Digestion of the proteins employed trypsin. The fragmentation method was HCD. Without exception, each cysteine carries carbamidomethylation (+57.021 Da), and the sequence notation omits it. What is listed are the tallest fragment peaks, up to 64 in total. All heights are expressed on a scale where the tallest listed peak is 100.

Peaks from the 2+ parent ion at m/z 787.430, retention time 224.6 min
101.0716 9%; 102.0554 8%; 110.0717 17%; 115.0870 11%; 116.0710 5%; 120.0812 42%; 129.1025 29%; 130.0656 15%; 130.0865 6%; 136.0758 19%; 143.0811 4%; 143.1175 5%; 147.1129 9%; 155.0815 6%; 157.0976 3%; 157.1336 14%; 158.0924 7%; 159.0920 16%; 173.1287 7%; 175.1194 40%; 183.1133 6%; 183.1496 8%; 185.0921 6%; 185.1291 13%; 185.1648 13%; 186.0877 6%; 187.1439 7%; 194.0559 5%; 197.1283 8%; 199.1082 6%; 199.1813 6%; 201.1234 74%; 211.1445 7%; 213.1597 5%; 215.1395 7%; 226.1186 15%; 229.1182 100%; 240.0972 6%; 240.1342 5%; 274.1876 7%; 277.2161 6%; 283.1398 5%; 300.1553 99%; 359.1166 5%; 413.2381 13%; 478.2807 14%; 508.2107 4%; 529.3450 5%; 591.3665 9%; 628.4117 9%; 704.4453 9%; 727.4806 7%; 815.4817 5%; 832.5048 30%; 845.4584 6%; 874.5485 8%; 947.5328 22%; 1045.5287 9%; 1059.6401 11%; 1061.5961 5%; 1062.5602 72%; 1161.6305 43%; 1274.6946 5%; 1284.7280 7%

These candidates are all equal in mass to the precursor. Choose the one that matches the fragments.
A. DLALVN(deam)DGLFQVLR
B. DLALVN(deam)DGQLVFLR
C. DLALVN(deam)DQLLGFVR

DLALVN(deam)DQLLGFVR, candidate C. The counts of b and y ions that match are 9 for A, 9 for B and 12 for C.

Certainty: firm
Explained peaks: 175.12 (y(1)+ +R); 274.19 (y(2)+ +V); 478.28 (y(4)+ +GF); 591.37 (y(5)+ +L); 704.45 (y(6)+ +L); 832.50 (y(7)+ +Q); 947.53 (y(8)+ +D); 1062.56 (y(9)+ +N(deam)); 1161.63 (y(10)+ +V); 229.12 (b(2)+ +DL); 300.16 (b(3)+ +A); 413.24 (b(4)+ +L); 158.09 (y(1)-NH3+); 815.48 (y(7)-NH3+); 1045.53 (y(9)-NH3+); 201.12 (a(2)+); 157.13 (int. LA-CO); 185.13 (int. LA); 185.16 (int. LV-CO); 213.16 (int. LV); 101.07 (imm(Q)); 120.08 (imm(F))